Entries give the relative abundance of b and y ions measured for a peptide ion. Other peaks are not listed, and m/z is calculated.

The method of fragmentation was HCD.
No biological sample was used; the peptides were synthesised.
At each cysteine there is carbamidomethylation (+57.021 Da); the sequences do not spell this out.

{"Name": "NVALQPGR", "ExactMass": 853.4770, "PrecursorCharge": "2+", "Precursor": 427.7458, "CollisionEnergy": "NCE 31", "Mz": [175.119, 214.119, 232.140, 285.156, 285.672, 329.193, 398.240, 457.252, 570.336, 623.351, 641.373, 740.441], "relInt": [4, 20, 1, 10, 1, 21, 1, 11, 28, 1, 100, 1], "ann": ["y(1)", "b(2)", "y(2)", "b(3)", "y(5)^2+", "y(3)", "b(4)", "y(4)", "y(5)", "b(6)", "y(6)", "y(7)"]}

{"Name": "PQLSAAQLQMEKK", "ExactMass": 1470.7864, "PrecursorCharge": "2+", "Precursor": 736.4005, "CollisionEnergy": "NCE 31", "Mz": [147.113, 226.119, 275.208, 339.203, 404.250, 426.235, 497.272, 535.291, 568.309, 623.845, 663.348, 663.349, 687.874, 696.367, 776.433, 809.452, 904.492, 937.510, 975.529, 1046.566, 1068.551, 1133.598, 1197.593, 1246.682, 1374.741], "relInt": [10, 100, 11, 34, 3, 10, 4, 14, 6, 7, 9, 9, 8, 8, 9, 6, 12, 4, 21, 21, 3, 58, 4, 64, 6], "ann": ["y(1)", "b(2)", "y(2)", "b(3)", "y(3)", "b(4)", "b(5)", "y(4)", "b(6)", "y(11)^2+", "b(12)^2+", "y(5)", "y(12)^2+", "b(7)", "y(6)", "b(8)", "y(7)", "b(9)", "y(8)", "y(9)", "b(10)", "y(10)", "b(11)", "y(11)", "y(12)"]}

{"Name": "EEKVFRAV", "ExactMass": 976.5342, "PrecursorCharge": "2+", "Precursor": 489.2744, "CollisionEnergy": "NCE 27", "Mz": [118.086, 189.123, 259.092, 345.224, 360.232, 387.187, 395.216, 424.753, 430.735, 486.256, 492.293, 591.361, 633.324, 719.456, 789.425, 848.499, 860.462], "relInt": [2, 3, 6, 12, 42, 2, 2, 14, 22, 8, 100, 76, 1, 28, 1, 1, 1], "ann": ["y(1)", "y(2)", "b(2)", "y(3)", "y(6)^2+", "b(3)", "b(6)^2+", "y(7)^2+", "b(7)^2+", "b(4)", "y(4)", "y(5)", "b(5)", "y(6)", "b(6)", "y(7)", "b(7)"]}

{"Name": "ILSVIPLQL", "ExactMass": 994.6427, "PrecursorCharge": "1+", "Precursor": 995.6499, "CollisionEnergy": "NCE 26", "Mz": [132.102, 227.175, 260.160, 314.207, 373.245, 413.276, 470.297, 526.360, 583.381, 623.413, 682.450, 736.497, 769.482, 864.555, 882.566], "relInt": [1, 3, 13, 2, 2, 27, 100, 9, 9, 3, 1, 1, 1, 2, 1], "ann": ["y(1)", "b(2)", "y(2)", "b(3)", "y(3)", "b(4)", "y(4)", "b(5)", "y(5)", "b(6)", "y(6)", "b(7)", "y(7)", "b(8)", "y(8)"]}

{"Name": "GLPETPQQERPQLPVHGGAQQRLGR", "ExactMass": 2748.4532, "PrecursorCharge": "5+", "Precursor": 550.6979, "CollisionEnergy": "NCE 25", "Mz": [171.113, 175.119, 268.166, 360.532, 425.906, 443.254, 471.765, 498.256, 538.638, 540.294, 589.829, 590.671, 633.685, 638.355, 641.334, 719.058, 751.409, 785.091, 786.412, 828.106, 860.456], "relInt": [67, 6, 4, 41, 13, 8, 46, 9, 5, 45, 90, 6, 7, 19, 100, 9, 96, 51, 8, 17, 24], "ann": ["b(2)", "y(1)", "b(3)", "y(10)^3+", "y(12)^3+", "y(8)^2+", "y(9)^2+", "b(5)", "y(15)^3+", "y(10)^2+", "y(11)^2+", "y(16)^3+", "y(17)^3+", "y(12)^2+", "b(18)^3+", "y(19)^3+", "y(20)^3+", "y(21)^3+", "b(14)^2+", "y(22)^3+", "y(23)^3+"]}

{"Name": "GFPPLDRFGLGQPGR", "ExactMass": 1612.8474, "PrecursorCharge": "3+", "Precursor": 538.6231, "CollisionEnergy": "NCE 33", "Mz": [165.100, 175.119, 205.097, 232.140, 302.150, 329.193, 457.252, 494.278, 514.273, 551.791, 608.333, 627.357, 656.860, 684.379, 705.386, 831.447], "relInt": [1, 2, 2, 1, 1, 5, 1, 7, 2, 4, 11, 1, 100, 2, 39, 2], "ann": ["y(3)^2+", "y(1)", "b(2)", "y(2)", "b(3)", "y(3)", "y(4)", "y(9)^2+", "y(5)", "y(10)^2+", "y(11)^2+", "y(6)", "y(12)^2+", "y(7)", "y(13)^2+", "y(8)"]}

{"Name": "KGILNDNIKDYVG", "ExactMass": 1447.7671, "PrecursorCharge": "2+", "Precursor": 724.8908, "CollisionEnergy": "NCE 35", "Mz": [175.108, 186.124, 299.208, 321.184, 338.171, 378.206, 412.292, 498.795, 526.335, 556.309, 581.293, 637.841, 641.362, 687.375, 694.377, 755.405, 808.420, 868.489, 923.447, 996.584, 1037.490, 1111.611, 1150.574, 1274.674], "relInt": [22, 15, 37, 1, 4, 1, 31, 2, 7, 100, 17, 38, 20, 6, 2, 24, 1, 45, 1, 9, 3, 10, 2, 1], "ann": ["y(2)", "b(2)", "b(3)", "b(6)^2+", "y(3)", "b(7)^2+", "b(4)", "b(9)^2+", "b(5)", "b(10)^2+", "y(5)", "b(11)^2+", "b(6)", "b(12)^2+", "y(6)", "b(7)", "y(7)", "b(8)", "y(8)", "b(9)", "y(9)", "b(10)", "y(10)", "b(11)"]}